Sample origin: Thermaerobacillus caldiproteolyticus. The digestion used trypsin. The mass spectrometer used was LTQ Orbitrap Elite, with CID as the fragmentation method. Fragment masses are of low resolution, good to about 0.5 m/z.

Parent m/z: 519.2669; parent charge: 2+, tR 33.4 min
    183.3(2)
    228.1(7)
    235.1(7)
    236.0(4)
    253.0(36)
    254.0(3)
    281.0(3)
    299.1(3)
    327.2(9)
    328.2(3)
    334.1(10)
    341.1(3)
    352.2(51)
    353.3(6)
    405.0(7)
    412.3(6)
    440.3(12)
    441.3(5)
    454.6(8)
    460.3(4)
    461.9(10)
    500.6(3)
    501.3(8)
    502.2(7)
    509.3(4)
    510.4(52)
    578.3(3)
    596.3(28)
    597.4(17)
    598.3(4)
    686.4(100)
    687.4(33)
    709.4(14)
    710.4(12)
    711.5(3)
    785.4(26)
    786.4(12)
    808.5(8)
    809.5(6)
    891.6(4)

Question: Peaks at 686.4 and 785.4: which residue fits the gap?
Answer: The gap amounts to 99.0; the matching residue is valine (V) at residue mass 99.1.

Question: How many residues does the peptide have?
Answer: Length: 9 residues.

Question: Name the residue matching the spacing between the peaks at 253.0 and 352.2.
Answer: The step is 99.2; valine (V) has residue mass 99.1 and matches it.

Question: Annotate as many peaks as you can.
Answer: 460.3 y4; 686.4 y6; 785.4 y7; 461.9 y8 2+; 253.0 b2; 352.2 b3; 578.3 b5; 891.6 b8; 235.1 b2-H2O; 334.1 b3-H2O; 510.4 precursor-H2O 2+; 353.3 b3 isotope; 687.4 y6 isotope; 786.4 y7 isotope

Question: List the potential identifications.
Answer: DHVPELAEK
Confidence: very strong

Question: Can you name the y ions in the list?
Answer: y4, y6, y7 and y8.

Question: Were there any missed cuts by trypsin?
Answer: Missed cleavages: none.